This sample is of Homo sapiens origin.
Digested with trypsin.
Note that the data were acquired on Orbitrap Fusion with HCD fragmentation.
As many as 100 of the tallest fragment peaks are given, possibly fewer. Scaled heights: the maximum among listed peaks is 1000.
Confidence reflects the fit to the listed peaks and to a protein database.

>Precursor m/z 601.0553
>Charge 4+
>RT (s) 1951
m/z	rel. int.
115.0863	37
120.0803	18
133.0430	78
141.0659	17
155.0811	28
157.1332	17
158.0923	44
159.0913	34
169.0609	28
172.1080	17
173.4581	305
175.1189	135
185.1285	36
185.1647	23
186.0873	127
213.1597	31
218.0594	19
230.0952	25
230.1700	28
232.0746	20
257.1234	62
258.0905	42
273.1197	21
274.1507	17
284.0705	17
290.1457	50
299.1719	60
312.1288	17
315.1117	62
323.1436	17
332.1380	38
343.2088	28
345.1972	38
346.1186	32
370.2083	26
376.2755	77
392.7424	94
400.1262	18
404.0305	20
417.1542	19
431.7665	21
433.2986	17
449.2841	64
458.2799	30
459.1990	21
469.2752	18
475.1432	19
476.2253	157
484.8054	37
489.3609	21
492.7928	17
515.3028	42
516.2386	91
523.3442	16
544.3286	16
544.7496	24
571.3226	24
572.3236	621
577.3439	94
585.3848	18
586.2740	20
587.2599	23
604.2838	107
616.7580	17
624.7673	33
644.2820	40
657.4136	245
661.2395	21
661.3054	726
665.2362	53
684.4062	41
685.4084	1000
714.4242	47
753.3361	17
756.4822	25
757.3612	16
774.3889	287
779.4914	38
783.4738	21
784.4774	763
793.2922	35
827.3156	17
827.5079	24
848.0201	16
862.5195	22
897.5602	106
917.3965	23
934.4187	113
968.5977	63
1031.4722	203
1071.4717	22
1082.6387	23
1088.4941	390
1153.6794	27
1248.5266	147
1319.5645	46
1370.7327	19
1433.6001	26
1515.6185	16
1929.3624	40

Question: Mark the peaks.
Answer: 133.0430 [imm C(cam)], 155.0811 [internal GP], 157.1332 [internal LA-CO], 158.0923 [y1-NH3], 159.0913 [imm W], 175.1189 [y1], 185.1285 [internal LA], 185.1647 [internal IV-CO], 186.0873 [internal AN], 213.1597 [internal IV], 218.0594 [internal C(cam)G], 230.0952 [internal PC(cam)-CO], 230.1700 [intact tag], 232.0746 [internal AC(cam)], 257.1234 [internal ANA], 258.0905 [internal PC(cam)], 273.1197 [y2-NH3], 290.1457 [y2], 299.1719 [internal LAN], 315.1117 [internal C(cam)GP], 345.1972 [b1], 346.1186 [internal NAC(cam)], 370.2083 [internal LANA], 417.1542 [internal ANAC(cam)], 458.2799 [b2], 459.1990 [y3-NH3], 475.1432 [internal C(cam)GPC(cam)], 476.2253 [y3], 515.3028 [b3], 516.2386 [y8++], 544.3286 [a4], 544.7496 [y9++], 572.3236 [b4], 586.2740 [y4-H2O], 587.2599 [y4-NH3], 604.2838 [y4], 624.7673 [y10++], 644.2820 [y5-NH3], 657.4136 [a5], 661.3054 [y5], 685.4084 [b5], 756.4822 [a6], 757.3612 [y6-NH3], 774.3889 [y6], 784.4774 [b6], 897.5602 [b7], 917.3965 [y7-NH3], 934.4187 [y7], 968.5977 [b8], 1031.4722 [y8], 1071.4717 [y9-NH3], 1082.6387 [b9], 1088.4941 [y9], 1153.6794 [b10], 1248.5266 [y10], 1319.5645 [y11], 1370.7327 [b12], 1433.6001 [y12]

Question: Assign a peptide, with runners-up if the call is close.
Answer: (tmt)-DLGGIVLANAC(cam)GPC(cam)IGQWDR - 0.99

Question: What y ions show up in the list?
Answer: y1, y2, y3, y4, y5, y6, y7, y8, y9, y10, y11 and y12.

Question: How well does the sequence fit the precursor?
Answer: The theoretical m/z is 601.0543, which gives an error of +1.7 ppm.